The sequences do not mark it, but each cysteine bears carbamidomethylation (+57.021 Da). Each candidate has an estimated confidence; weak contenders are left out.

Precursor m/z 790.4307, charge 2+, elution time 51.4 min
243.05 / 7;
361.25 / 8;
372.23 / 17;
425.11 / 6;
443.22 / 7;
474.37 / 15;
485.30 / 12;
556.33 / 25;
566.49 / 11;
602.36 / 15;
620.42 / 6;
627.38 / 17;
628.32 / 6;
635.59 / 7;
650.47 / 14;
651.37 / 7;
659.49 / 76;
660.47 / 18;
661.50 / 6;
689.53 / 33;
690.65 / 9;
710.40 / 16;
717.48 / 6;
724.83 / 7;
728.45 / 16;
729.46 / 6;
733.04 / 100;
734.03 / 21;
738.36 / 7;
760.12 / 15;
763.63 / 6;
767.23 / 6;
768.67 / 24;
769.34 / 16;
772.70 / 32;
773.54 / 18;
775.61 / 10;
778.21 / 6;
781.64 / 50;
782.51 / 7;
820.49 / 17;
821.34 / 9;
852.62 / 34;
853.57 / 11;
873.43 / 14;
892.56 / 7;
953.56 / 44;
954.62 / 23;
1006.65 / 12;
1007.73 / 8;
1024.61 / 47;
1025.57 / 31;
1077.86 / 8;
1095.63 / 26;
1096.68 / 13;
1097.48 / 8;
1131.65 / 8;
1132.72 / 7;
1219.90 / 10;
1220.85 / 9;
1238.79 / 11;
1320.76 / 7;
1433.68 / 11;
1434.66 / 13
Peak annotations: precursor-H2O++ 781.64; y9 1024.61; y8 953.56; y7 852.62; y6 689.53; y9 isotope 1025.57; y10 1095.63; b5 556.33; y8 isotope 954.62; b6 627.38; b3 372.23; b7-H2O 710.40; b7 728.45; y4 474.37; y5 602.36; b8-H2O 873.43; y10 isotope 1096.68; b4 485.30; y9-H2O 1006.65; b13 1433.68; y7 isotope 853.57; y6 isotope 690.65; y3 361.25; y9-H2O isotope 1007.73; b2 243.05; b7 isotope 729.46; b6 isotope 628.32
Peptide call: LEELAATYSQLTLK
Match confidence: 99%
Modified residues: none
Chemical formula: C71H118N16O24
Calculated mass: 1578.8505 Da
Matched intensity: 49%
Bond coverage: 11 of 13
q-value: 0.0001
Source protein: 60S ribosomal protein-like (Tb07.26A24.780, Q57X71)
Neutral mass: 1578.847 Da
Residues whose order the peaks leave open: L1-E2, T12-L13

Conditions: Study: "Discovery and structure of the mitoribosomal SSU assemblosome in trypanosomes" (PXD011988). The sample was sourced from Trypanosoma brucei brucei TREU927. Reduction (TCEP), alkylation (iodoacetamide), Lys-C and trypsin digestion, Sep-Pak tC18 cleanup; LC-MS/MS on LTQ Orbitrap Elite, 120,000 resolution MS1, ion trap fragmentation. The sample: strain: TREU927; material: affinity-purified mitoribosomal small subunit assembly intermediate. Enzyme: trypsin. Source instrument: LTQ Orbitrap Elite. Fragment tolerance: 0.5 m/z.